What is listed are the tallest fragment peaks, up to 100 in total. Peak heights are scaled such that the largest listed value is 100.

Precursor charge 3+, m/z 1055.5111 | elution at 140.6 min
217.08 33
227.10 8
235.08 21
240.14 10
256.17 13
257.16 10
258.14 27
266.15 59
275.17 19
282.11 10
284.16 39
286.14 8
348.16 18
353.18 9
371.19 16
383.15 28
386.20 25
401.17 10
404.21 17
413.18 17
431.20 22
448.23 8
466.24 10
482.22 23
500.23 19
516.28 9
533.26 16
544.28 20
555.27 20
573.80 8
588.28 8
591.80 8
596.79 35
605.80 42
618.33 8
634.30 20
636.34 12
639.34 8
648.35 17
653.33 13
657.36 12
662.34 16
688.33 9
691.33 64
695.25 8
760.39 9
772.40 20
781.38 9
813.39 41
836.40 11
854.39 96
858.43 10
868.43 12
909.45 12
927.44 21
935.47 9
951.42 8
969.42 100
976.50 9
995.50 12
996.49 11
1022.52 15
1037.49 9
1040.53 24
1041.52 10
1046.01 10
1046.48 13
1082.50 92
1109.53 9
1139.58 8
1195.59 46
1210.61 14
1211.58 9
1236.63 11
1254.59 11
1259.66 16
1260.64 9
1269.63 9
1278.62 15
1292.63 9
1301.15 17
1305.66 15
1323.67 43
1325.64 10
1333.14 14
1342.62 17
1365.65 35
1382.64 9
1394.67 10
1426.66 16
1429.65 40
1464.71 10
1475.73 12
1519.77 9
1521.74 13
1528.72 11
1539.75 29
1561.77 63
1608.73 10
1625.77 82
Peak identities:
275.17	y2
404.21	y3
533.26	y4
634.30	y5
691.33	y6
854.39	y7
969.42	y8
1082.50	y9
1195.59	y10
1342.62	y11
1429.65	y12
1528.72	y13
1625.77	y14
813.39	y14++
1046.01	y18++
1333.14	y24++
217.08	b2
401.17	b4
500.23	b5
1211.58	b12
1426.66	b14
1539.75	b15
257.16	y2-H2O
258.14	y2-NH3
386.20	y3-H2O
1278.62	y11-CH4SO
1365.65	y12-CH4SO
1561.77	y14-CH4SO
1037.49	y18-NH3++
1301.15	y24-CH4SO++
383.15	b4-H2O
482.22	b5-H2O
1521.74	b15-H2O
286.14	a3
235.08	int SM[Oxidation]
266.15	int PSV-H2O
284.16	int PSV
348.16	int SM[Oxidation]I
371.19	int PSVS
431.20	int PVSM[Oxidation]
466.24	int IHNT
544.28	int PVSM[Oxidation]I
657.36	int PVSM[Oxidation]II
Top candidate: TDPSVSAM[Oxidation]VGIHNTLPVSM[Oxidation]IIDYGTEEQK
Confidence: firm
Mods: oxidation on M8 and oxidation on M19
Calculated monoisotopic mass: 3163.5053 Da
Cleavages seen: 19 of 28
Species: Caenorhabditis elegans
Order not fixed by the main ion series: T1-D2, P3-S4, S6-I11, N13-T14, Q28-K29

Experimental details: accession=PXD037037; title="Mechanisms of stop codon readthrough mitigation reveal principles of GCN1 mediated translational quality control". Species listed for the study: Caenorhabditis elegans and Homo sapiens. Digestion protease: trypsin. The spectra come from Q Exactive HF, and fragmentation was by HCD.